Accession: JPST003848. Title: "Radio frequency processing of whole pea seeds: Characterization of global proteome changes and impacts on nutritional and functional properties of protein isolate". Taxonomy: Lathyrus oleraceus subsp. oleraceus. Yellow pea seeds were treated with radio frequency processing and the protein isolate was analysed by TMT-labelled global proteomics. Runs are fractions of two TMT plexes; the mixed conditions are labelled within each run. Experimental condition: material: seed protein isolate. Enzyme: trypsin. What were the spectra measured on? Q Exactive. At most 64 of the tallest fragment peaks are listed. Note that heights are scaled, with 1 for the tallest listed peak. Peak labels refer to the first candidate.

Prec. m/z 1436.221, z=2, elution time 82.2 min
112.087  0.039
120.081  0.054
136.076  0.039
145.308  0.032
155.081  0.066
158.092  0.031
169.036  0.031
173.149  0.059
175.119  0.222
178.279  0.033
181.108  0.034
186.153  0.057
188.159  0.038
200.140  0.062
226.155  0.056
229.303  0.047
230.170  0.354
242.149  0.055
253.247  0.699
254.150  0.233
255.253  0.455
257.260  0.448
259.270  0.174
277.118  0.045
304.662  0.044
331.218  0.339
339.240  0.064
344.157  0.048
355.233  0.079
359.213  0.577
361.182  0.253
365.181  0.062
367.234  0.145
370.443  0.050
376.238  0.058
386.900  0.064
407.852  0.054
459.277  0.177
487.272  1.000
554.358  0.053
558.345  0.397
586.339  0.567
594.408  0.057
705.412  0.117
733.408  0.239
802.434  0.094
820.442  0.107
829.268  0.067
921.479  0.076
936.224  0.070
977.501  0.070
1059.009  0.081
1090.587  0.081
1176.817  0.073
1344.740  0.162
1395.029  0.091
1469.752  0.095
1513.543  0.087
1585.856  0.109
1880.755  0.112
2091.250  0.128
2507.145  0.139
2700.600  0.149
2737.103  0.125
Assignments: 112.087 = imm R-NH3, 120.081 = imm F, 136.076 = imm Y, 155.081 = internal-PG, 158.092 = y1-NH3, 175.119 = y1, 230.170 = whole tag, 242.149 = internal-IQ, 254.150 = internal-PGV, 277.118 = internal-FE, 331.218 = a1, 344.157 = y3-NH3, 355.233 = internal-LIQ, 359.213 = b1, 361.182 = y3, 367.234 = internal-PGVL, 459.277 = a2, 487.272 = b2, 558.345 = a3, 586.339 = b3, 705.412 = a4, 733.408 = b4, 802.434 = b5-H2O, 820.442 = b5, 921.479 = b6, 977.501 = y8, 1090.587 = y9
Candidates:
* [+229.1629]-EQVFSTYSDNQPGVLIQVFEGER	0.99
Calculated mass: 2870.4289 Da | Matched intensity: 57% | Bonds covered: 10 of 22 | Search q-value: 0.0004 | Precursor neutral mass: 2870.427 Da | Residues whose order the peaks leave open: Y7-V14, I16-E20, G21-E22